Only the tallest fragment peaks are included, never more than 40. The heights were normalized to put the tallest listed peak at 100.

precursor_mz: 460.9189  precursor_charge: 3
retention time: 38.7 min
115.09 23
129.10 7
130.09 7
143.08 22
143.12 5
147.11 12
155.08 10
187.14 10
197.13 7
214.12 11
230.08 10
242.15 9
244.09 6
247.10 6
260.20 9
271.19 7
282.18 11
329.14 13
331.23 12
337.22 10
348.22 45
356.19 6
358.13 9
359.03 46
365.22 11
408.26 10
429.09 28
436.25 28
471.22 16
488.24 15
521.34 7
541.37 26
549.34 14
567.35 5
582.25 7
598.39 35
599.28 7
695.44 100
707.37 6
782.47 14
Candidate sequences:
#1 AAVNDQSPGPLALK	99%
Chemical formula: C60H101N17O20; Monoisotopic mass: 1379.7409 Da; Intensity explained: 76%; Bonds covered: 11 of 13; Species: Homo sapiens; Neutral mass: 1379.735 Da; Order not shown by the fragments: P10-L11
Fragment assignments:
a2: 115.09
y1-18: 129.10
y1-17: 130.09
b2: 143.08
y1: 147.11
internal-PG: 155.08
internal-VN: 214.12
internal-ND: 230.08
b3: 242.15
internal-DQ: 244.09
y2: 260.20
y5^2+: 271.19
internal-PLA: 282.18
internal-VND: 329.14
y3: 331.23
y7^2+: 348.22
b4: 356.19
internal-NDQ: 358.13
internal-PGPL: 365.22
internal-PGPLA: 436.25
b5: 471.22
y5: 541.37
internal-PGPLAL: 549.34
b6-17: 582.25
y6: 598.39
b6: 599.28
y7: 695.44
y8: 782.47

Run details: Sample organism: Homo sapiens. Fragmentation method: HCD.